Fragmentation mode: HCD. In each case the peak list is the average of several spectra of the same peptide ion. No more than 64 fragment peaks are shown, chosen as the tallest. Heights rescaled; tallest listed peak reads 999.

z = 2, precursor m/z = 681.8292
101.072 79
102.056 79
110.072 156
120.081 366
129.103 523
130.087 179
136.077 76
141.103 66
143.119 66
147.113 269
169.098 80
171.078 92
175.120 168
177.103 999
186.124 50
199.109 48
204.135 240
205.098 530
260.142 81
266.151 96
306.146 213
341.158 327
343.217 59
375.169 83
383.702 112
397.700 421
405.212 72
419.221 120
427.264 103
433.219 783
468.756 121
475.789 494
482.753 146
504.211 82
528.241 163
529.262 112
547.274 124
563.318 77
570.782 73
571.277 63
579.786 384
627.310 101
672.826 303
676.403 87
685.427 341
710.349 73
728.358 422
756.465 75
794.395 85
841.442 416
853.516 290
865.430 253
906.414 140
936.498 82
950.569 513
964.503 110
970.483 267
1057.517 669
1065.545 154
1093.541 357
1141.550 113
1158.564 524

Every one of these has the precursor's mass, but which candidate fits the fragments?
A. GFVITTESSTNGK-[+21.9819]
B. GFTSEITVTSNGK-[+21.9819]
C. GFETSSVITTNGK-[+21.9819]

Answer: B (GFTSEITVTSNGK-[+21.9819]).

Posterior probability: 0.99
Peak annotations: imm. E 102.06; imm. F 120.08; y1 169.10; a2 177.10; b2 205.10; b3 306.15; b4-H2O 375.17; b5-H2O 504.21; y5 528.24; y10(2+) 529.26; y11-H2O(2+) 570.78; y11-NH3(2+) 571.28; y11(2+) 579.79; y6 627.31; parent-H2O(2+) 672.83; y7-H2O 710.35; y7 728.36; y8 841.44; y9 970.48; y10 1057.52; y11 1158.56